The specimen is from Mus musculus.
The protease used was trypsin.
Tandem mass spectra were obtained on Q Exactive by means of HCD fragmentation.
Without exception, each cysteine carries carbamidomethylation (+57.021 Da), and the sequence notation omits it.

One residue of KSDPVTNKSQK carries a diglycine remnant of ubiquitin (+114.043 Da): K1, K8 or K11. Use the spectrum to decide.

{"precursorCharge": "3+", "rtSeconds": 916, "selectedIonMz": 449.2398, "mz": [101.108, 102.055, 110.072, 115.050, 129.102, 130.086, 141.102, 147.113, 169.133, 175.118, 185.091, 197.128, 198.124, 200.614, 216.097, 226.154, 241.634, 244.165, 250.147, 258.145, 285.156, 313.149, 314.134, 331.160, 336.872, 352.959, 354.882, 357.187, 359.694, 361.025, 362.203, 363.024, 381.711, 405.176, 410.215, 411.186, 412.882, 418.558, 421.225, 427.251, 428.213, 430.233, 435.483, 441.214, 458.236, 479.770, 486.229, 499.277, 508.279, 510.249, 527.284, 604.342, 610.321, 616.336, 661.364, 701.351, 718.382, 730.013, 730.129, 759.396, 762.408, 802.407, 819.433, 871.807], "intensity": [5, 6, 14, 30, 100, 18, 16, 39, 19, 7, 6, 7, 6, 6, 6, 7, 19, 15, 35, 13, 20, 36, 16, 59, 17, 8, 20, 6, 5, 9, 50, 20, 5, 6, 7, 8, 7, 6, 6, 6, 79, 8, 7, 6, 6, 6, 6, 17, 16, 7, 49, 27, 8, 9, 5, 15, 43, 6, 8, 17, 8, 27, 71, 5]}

Position of the modification: K8. Written out: KSDPVTNK[GG]SQK. K8 accounts for y1 at 147.113 and y3 at 362.203, which K11 cannot do. A fit to b3 at 331.160, b4 at 428.213 and y6 at 819.433 is obtained with K8 and not with K1.

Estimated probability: 99%
Peak identities: 101.108 a1 | 129.102 y1-H2O | 130.086 y1-NH3 | 147.113 y1 | 169.133 internal PV-CO | 197.128 internal PV | 198.124 b2-H2O | 216.097 internal TN | 258.145 y2-NH3 | 313.149 b3-H2O | 314.134 b3-NH3 | 331.160 b3 | 357.187 internal NK[GG] | 359.694 y5²⁺ | 362.203 y3 | 410.215 y6²⁺ | 411.186 b4-NH3 | 428.213 b4 | 458.236 internal TNK[GG] | 499.277 y8-H2O²⁺ | 508.279 y8²⁺ | 510.249 b5-NH3 | 527.284 b5 | 604.342 y4 | 610.321 b6-H2O | 701.351 y5-NH3 | 718.382 y5 | 802.407 y6-NH3 | 819.433 y6